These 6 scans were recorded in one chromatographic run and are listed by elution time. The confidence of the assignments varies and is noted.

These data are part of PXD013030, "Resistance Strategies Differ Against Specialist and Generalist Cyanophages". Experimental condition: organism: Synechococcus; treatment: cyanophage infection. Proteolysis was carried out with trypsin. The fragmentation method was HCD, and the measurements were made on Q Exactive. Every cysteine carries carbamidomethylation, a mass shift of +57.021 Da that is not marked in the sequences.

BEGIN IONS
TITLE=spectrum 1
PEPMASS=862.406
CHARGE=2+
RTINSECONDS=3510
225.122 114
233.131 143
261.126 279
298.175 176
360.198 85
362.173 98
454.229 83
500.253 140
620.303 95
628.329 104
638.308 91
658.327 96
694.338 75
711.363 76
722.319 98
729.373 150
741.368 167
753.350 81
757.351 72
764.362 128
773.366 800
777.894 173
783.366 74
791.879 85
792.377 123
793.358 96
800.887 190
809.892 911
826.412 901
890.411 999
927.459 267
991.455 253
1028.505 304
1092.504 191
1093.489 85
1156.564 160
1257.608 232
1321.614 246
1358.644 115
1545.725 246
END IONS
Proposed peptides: unassigned

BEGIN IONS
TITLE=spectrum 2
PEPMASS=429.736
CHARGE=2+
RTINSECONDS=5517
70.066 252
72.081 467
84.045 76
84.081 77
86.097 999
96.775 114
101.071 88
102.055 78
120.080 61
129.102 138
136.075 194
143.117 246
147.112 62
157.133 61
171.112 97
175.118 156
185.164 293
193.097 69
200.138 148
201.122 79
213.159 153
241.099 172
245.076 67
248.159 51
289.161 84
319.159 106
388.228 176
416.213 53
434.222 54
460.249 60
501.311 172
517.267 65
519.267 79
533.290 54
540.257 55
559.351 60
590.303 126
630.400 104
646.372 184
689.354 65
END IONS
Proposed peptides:
- EDILVNR	85%
Calculated mass: 857.4607 Da
Ion assignments: 72.081 imm. V, 84.045 imm. E-H2O, 86.097 imm. L/I, 102.055 a1+, 175.118 y1+, 245.076 b2+, 289.161 y2+, 388.228 y3+, 501.311 y4+

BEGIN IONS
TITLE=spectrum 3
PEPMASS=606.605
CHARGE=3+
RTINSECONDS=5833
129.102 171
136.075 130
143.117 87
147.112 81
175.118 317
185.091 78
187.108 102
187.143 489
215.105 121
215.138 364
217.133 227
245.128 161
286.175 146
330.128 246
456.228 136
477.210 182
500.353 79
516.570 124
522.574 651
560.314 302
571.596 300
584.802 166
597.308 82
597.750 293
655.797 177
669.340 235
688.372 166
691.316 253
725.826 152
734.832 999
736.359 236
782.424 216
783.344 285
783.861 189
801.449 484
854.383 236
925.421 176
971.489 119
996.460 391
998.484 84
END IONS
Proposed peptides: no reliable match

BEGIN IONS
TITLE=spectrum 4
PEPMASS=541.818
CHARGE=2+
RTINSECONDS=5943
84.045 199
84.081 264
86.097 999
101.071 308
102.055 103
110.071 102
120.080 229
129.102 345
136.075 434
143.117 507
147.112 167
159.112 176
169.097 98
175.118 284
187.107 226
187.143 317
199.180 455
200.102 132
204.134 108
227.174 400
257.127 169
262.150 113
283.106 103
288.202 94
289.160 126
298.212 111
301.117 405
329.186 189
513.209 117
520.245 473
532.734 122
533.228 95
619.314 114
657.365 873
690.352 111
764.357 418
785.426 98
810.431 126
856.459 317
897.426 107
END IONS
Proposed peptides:
- LLAQPGLQSR	80%
- LLAERPDIR	15%
More than one peptide fits the precursor and some of the fragments.
Ion assignments under the best match: 84.045 imm. Q-NH3, 86.097 imm. L/I, 101.071 imm. Q, 175.118 y1+, 199.180 a2+, 227.174 b2+, 262.150 y2+, 298.212 b3+, 329.186 y6++, 657.365 y6+, 785.426 y7+, 856.459 y8+

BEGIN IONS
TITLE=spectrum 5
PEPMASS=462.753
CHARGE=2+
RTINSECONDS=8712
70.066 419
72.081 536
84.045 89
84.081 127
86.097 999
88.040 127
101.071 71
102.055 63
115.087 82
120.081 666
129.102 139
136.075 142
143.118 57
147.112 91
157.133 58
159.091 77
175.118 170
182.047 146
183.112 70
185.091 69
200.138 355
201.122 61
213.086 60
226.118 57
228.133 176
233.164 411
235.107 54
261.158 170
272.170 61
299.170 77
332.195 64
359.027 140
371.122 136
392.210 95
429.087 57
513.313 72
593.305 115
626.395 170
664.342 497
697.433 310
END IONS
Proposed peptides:
- FLAMLSSR	90%
Calculated mass: 923.4899 Da
Ion assignments: 86.097 imm. L/I, 120.081 imm. F, 175.118 y1+, 183.112 internal-LS-H2O, 201.122 internal-LS, 233.164 a2+, 261.158 b2+, 332.195 b3+, 593.305 y5+, 664.342 y6+

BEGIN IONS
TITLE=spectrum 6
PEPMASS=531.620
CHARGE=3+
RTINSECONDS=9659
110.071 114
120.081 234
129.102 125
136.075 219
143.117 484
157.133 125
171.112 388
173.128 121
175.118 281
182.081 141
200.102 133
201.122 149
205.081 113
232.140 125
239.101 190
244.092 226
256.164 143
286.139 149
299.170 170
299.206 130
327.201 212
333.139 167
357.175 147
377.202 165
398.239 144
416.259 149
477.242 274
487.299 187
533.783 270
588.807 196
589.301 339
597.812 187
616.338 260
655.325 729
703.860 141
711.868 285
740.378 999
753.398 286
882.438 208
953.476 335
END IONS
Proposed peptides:
- LGLDQLAEHEAALGR	99%
Calculated mass: 1591.8318 Da
Ion assignments: 110.071 imm. H, 143.117 a2+, 171.112 b2+, 175.118 y1+, 232.140 y2+, 244.092 internal-DQ, 256.164 internal-AAL, 286.139 internal-GLD, 357.175 internal-LDQ, 377.202 y7++, 416.259 y4+, 477.242 y9++, 487.299 y5+, 533.783 y10++, 588.807 y11-H2O++, 597.812 y11++, 616.338 y6+, 655.325 y12++, 711.868 y13++, 740.378 y14++, 753.398 y7+, 882.438 y8+, 953.476 y9+